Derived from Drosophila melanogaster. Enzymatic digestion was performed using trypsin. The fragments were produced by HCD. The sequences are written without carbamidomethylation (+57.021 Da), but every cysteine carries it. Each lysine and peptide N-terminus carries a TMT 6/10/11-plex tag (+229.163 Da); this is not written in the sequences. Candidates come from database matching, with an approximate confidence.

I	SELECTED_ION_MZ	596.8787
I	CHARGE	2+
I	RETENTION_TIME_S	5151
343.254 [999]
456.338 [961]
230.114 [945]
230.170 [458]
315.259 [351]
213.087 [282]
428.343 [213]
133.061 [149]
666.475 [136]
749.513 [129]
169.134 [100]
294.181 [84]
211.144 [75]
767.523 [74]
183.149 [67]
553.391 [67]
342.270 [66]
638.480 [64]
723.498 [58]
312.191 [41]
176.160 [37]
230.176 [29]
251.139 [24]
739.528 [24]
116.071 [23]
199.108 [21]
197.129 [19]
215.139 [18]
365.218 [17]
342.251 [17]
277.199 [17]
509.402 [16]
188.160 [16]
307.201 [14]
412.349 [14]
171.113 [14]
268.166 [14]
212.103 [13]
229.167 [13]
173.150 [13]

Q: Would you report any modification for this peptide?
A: No modifications to list.

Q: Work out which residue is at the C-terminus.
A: That is asparagine (N).

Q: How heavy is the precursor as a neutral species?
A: From (m/z − 1.00728) × 2 we get 1191.743 Da.

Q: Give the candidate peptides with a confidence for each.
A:
1. LIPLTPVPN | 99%

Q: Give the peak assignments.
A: 133.061 (y1), 169.134 (internal PV-CO), 171.113 (internal TP-CO), 183.149 (internal IP-CO), 197.129 (internal PV), 199.108 (internal TP), 211.144 (internal IP), 212.103 (y2-H2O), 213.087 (y2-NH3), 215.139 (internal LT), 230.114 (y2), 230.170 (cleaved tag), 294.181 (internal PVP), 312.191 (internal PLT), 315.259 (a1), 343.254 (b1), 428.343 (a2), 456.338 (b2), 553.391 (b3), 638.480 (a4), 666.475 (b4), 739.528 (a5), 749.513 (b5-H2O), 767.523 (b5)

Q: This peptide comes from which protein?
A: Nuclear cap-binding protein subunit 1 (Cbp80, Q7K4N3), residues 479 to 487.

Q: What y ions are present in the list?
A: y1 and y2.